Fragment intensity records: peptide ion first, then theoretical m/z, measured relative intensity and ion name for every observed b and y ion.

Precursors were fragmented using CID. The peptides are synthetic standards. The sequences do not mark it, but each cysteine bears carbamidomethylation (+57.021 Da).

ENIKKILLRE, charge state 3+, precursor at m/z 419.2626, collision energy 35
148.060 (4) y1,
209.126 (1) y3 2+,
243.140 (1) b4 2+,
244.093 (7) b2,
265.668 (13) y4 2+,
304.162 (10) y2,
307.187 (1) b5 2+,
322.211 (50) y5 2+,
357.177 (3) b3,
363.729 (18) b6 2+,
386.258 (26) y6 2+,
417.246 (12) y3,
450.305 (32) y7 2+,
476.813 (1) b8 2+,
485.272 (2) b4,
506.848 (46) y8 2+,
530.330 (100) y4,
554.864 (34) b9 2+,
563.869 (11) y9 2+,
613.367 (22) b5,
643.414 (20) y5,
726.451 (2) b6,
771.509 (4) y6

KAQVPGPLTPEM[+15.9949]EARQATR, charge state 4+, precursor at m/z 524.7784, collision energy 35
175.119 (2) y1,
200.139 (2) b2,
211.126 (1) y5 3+,
214.137 (1) b4 2+,
238.135 (1) y4 2+,
262.663 (1) b5 2+,
276.167 (1) y2,
277.819 (1) y7 3+,
291.174 (1) b6 2+,
316.185 (1) y5 2+,
328.198 (2) b3,
339.700 (7) b7 2+,
347.204 (1) y3,
351.704 (9) y6 2+,
396.242 (10) b8 2+,
402.196 (45) y10 3+,
416.225 (1) y7 2+,
427.266 (17) b4,
435.879 (13) y11 3+,
446.766 (33) b9 2+,
473.573 (2) y12 3+,
475.262 (4) y4,
489.743 (2) y8 2+,
495.293 (4) b10 2+,
505.924 (16) y13 3+,
524.319 (1) b5,
524.931 (1) y14 3+,
541.284 (2) b15 3+,
554.264 (5) y9 2+,
557.282 (18) y15 3+,
581.341 (18) b6,
590.305 (5) y16 3+,
602.791 (100) y10 2+,
631.363 (2) y5,
633.332 (2) b12 2+,
641.332 (2) b18 3+,
653.314 (42) y11 2+,
656.670 (8) y18 3+,
678.393 (2) b7,
697.853 (1) b13 2+,
709.856 (8) y12 2+,
733.371 (1) b14 2+,
758.383 (3) y13 2+,
786.894 (1) y14 2+,
791.477 (4) b8,
811.422 (1) b15 2+,
831.443 (1) y7,
835.420 (1) y15 2+,
875.451 (1) b16 2+,
892.525 (8) b9,
961.494 (1) b18 2+,
978.479 (1) y8,
984.502 (1) y18 2+,
1107.521 (1) y9,
1118.620 (1) b11

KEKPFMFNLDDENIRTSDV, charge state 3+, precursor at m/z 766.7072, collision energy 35
233.113 (5) y2,
242.150 (3) b4 2+,
258.145 (5) b2,
289.151 (1) y5 2+,
320.145 (3) y3,
381.204 (4) b6 2+,
386.240 (18) b3,
421.193 (12) y4,
467.235 (13) y8 2+,
483.293 (6) b4,
511.760 (11) b8 2+,
568.302 (25) b9 2+,
577.294 (100) y5,
582.262 (8) y10 2+,
625.816 (96) b10 2+,
630.361 (46) b5,
638.804 (25) y11 2+,
683.329 (87) b11 2+,
690.378 (62) y6,
747.850 (95) b12 2+,
761.401 (11) b6,
769.360 (1) y13 2+,
804.421 (72) y7,
834.880 (26) y14 2+,
861.414 (78) b14 2+,
908.415 (33) y15 2+,
908.470 (33) b7,
933.464 (95) y8,
939.464 (65) b15 2+,
956.941 (24) y16 2+,
989.988 (17) b16 2+,
1020.988 (15) y17 2+,
1022.513 (21) b8,
1033.504 (59) b17 2+,
1048.491 (86) y9,
1085.510 (29) y18 2+,
1091.018 (52) b18 2+,
1135.597 (8) b9,
1163.517 (80) y10,
1250.624 (7) b10,
1276.602 (13) y11,
1365.651 (3) b11,
1390.645 (10) y12,
1494.693 (1) b12,
1537.713 (2) y13

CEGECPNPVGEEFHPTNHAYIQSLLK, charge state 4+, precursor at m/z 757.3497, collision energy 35
260.197 (1) y2,
290.081 (6) b2,
347.102 (6) b3,
351.231 (1) y6 2+,
358.210 (1) y9 3+,
373.281 (1) y3,
396.224 (2) y10 3+,
429.907 (1) y11 3+,
460.313 (2) y4,
462.258 (2) y12 3+,
468.282 (1) y8 2+,
476.145 (6) b4,
536.811 (2) y9 2+,
588.372 (5) y5,
599.981 (4) y15 3+,
636.175 (13) b5,
642.995 (3) y16 3+,
644.356 (7) y11 2+,
662.002 (12) y17 3+,
692.883 (16) y12 2+,
697.948 (10) b18 3+,
701.456 (12) y6,
721.627 (35) b19 3+,
727.376 (46) y19 3+,
733.228 (5) b6,
761.412 (1) y13 2+,
765.390 (4) y20 3+,
797.741 (62) y21 3+,
813.676 (7) b21 3+,
834.946 (9) y14 2+,
847.271 (28) b7,
864.519 (21) y7,
870.343 (3) b15 2+,
899.468 (7) y15 2+,
920.867 (4) b16 2+,
935.556 (8) y8,
944.324 (5) b8,
956.120 (10) y25 3+,
977.888 (4) b17 2+,
992.500 (100) y17 2+,
1042.034 (4) y18 2+,
1043.392 (7) b9,
1072.615 (4) y9,
1081.936 (5) b19 2+,
1090.560 (36) y19 2+,
1100.414 (1) b10,
1147.582 (1) y20 2+,
1163.468 (1) b20 2+,
1186.658 (1) y10,
1196.108 (2) y21 2+,
1284.039 (1) b22 2+,
1327.555 (1) b23 2+,
1340.645 (2) y23 2+,
1358.499 (1) b12,
1384.758 (1) y12,
1505.567 (1) b13

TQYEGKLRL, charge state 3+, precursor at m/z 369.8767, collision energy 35
132.102 (1) y1,
201.147 (1) y3 2+,
230.114 (18) b2,
265.195 (1) y4 2+,
288.203 (1) y2,
293.705 (32) y5 2+,
354.172 (2) b6 2+,
358.227 (21) y6 2+,
393.177 (1) b3,
401.287 (4) y3,
410.714 (1) b7 2+,
439.758 (100) y7 2+,
503.788 (16) y8 2+,
522.219 (5) b4,
529.382 (1) y4,
579.241 (1) b5,
586.404 (2) y5,
707.336 (1) b6,
715.446 (1) y6,
878.509 (1) y7

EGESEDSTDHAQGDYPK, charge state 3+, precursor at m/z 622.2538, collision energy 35
187.071 (1) b2,
244.166 (1) y2,
261.632 (1) y4 2+,
290.142 (1) y5 2+,
316.114 (1) b3,
354.172 (1) y6 2+,
389.690 (1) y7 2+,
403.146 (1) b4,
407.229 (2) y3,
458.220 (2) y8 2+,
515.733 (5) y9 2+,
522.256 (1) y4,
532.189 (1) b5,
544.194 (1) b10 2+,
566.257 (11) y10 2+,
579.277 (5) y5,
579.713 (5) b11 2+,
609.773 (10) y11 2+,
647.216 (1) b6,
667.286 (100) y12 2+,
707.336 (1) y6,
729.766 (1) b14 2+,
731.808 (24) y13 2+,
734.247 (1) b7,
775.324 (33) y14 2+,
778.373 (1) y7,
839.845 (3) y15 2+,
859.824 (1) b16 2+,
868.356 (1) y16 2+,
915.432 (1) y8,
950.322 (1) b9,
1131.506 (1) y10

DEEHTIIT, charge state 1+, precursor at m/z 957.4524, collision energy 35
346.234 (1) y3,
374.119 (1) b3,
447.281 (1) y4,
511.178 (5) b4,
584.340 (3) y5,
612.226 (19) b5,
713.383 (3) y6,
725.310 (55) b6,
838.394 (100) b7,
842.425 (2) y7

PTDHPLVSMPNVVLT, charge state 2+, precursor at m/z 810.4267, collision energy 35
233.150 (1) y2,
314.135 (2) b3,
332.218 (2) y3,
424.219 (1) b8 2+,
431.286 (1) y4,
451.194 (3) b4,
538.266 (1) b10 2+,
545.329 (1) y5,
548.246 (1) b5,
595.287 (5) b11 2+,
642.382 (35) y6,
644.821 (41) b12 2+,
661.330 (4) b6,
694.356 (85) b13 2+,
711.376 (2) y13 2+,
750.898 (100) b14 2+,
760.399 (24) b7,
773.423 (5) y7,
847.431 (4) b8,
860.455 (4) y8,
959.523 (4) y9,
978.471 (22) b9,
1072.607 (1) y10,
1075.524 (1) b10,
1169.660 (4) y11,
1189.567 (3) b11,
1288.635 (11) b12,
1306.719 (1) y12,
1387.704 (7) b13,
1421.746 (1) y13,
1500.788 (1) b14

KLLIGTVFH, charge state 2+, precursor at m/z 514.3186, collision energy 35
156.077 (19) y1,
242.186 (11) b2,
252.134 (1) y4 2+,
263.192 (1) b5 2+,
303.145 (22) y2,
337.187 (12) y6 2+,
355.270 (17) b3,
363.250 (1) b7 2+,
393.729 (1) y7 2+,
402.214 (5) y3,
436.784 (1) b8 2+,
450.271 (7) y8 2+,
468.354 (36) b4,
503.261 (7) y4,
525.376 (3) b5,
560.283 (73) y5,
626.424 (4) b6,
673.367 (62) y6,
725.492 (16) b7,
786.451 (100) y7,
872.560 (66) b8,
899.535 (67) y8